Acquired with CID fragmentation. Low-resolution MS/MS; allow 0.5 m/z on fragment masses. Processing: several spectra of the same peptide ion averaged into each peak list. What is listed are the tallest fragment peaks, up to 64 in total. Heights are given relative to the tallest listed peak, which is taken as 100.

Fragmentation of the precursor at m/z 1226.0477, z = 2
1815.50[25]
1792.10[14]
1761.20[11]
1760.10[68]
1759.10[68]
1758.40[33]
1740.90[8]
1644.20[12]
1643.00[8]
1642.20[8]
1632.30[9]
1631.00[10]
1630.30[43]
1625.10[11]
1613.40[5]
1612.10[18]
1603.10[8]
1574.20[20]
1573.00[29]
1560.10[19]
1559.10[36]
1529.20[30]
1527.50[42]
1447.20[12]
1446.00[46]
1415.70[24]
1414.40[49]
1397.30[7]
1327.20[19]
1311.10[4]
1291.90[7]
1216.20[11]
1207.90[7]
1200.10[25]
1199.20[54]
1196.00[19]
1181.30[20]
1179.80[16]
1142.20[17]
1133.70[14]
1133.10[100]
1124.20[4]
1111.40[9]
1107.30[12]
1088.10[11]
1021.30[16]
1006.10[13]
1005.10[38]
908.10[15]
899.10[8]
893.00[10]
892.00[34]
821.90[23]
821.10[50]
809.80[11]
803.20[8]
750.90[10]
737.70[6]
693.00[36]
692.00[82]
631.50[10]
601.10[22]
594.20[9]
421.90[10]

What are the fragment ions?
692.00 = y5+ | 821.10 = y6+ | 892.00 = y7+ | 1005.10 = y8+ | 1142.20 = y9+ | 1199.20 = y10+ | 1327.20 = y11+ | 1414.40 = y12+ | 1527.50 = y13+ | 908.10 = y16++ | 1133.10 = y20++ | 1630.30 = b16+ | 803.20 = y6-H2O+ | 1397.30 = y12-NH3+ | 1613.40 = b16-NH3+ | 1181.30 = y10-H2O+ or y21-H2O++ | 693.00 = y5+ iso1 | 821.90 = y6+ iso1 | 893.00 = y7+ iso1 | 1006.10 = y8+ iso1 | 1200.10 = y10+ iso1

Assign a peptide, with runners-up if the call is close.
ADSFSEGDDLSQGHLAEPC(cam)FLR (prob. 0.99)

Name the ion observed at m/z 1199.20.
It is y10+ at m/z 1199.20: the last 10 residues (GHLAEPCFLR), charge 1+.

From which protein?
Brain-enriched guanylate kinase-associated protein (Begain, O88881), residues 492 to 513.

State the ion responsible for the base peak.
The ion at m/z 1133.10 is y20++, corresponding to the last 20 residues (SFSEGDDLSQGHLAEPCFLR), charge 2+.